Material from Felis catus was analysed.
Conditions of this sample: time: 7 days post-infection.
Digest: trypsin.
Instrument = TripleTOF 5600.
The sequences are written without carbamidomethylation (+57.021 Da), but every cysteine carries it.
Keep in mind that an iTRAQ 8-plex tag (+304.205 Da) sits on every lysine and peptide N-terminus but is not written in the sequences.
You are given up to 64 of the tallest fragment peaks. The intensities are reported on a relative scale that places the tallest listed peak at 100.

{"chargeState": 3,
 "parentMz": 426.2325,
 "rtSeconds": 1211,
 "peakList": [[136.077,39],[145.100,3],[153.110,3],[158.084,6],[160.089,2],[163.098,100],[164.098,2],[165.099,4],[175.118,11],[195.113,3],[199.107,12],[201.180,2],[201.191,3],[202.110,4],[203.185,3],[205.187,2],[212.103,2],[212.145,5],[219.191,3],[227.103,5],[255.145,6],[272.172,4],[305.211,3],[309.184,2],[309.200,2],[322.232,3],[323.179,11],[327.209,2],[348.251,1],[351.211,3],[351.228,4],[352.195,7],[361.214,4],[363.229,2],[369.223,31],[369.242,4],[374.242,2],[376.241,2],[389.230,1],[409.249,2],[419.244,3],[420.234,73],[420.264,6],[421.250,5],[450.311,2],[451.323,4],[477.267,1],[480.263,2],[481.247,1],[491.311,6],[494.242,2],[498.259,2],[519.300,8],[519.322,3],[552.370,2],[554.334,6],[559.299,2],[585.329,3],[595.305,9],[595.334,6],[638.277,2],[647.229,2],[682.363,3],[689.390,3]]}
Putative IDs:
* DVYPEPPR, probability 99%
Modified residues: only the fixed ones; Chemical formula: C51[13C]7H89N14[15N]O17; Calculated mass: 1275.6766 Da; Share of listed intensity explained: 47%; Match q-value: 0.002; From protein: NADH dehydrogenase [ubiquinone] 1 beta subcomplex subunit 10 (NDUFB10, A0ABI7WCT0); Residues: 8-15; Order not shown by the fragments: none
Interpreted peaks: 175.118 y1+; 272.172 y2+; 369.223 y3+; 498.259 y4+; 595.305 y5+; 199.107 y5+++; 420.234 b1+; 519.300 b2+; 682.363 b3+; 255.145 y2-NH3+; 351.211 y3-H2O+; 352.195 y3-NH3+; 480.263 y4-H2O+; 481.247 y4-NH3+; 491.311 a2+; 136.077 imm Y; 305.211 tag ion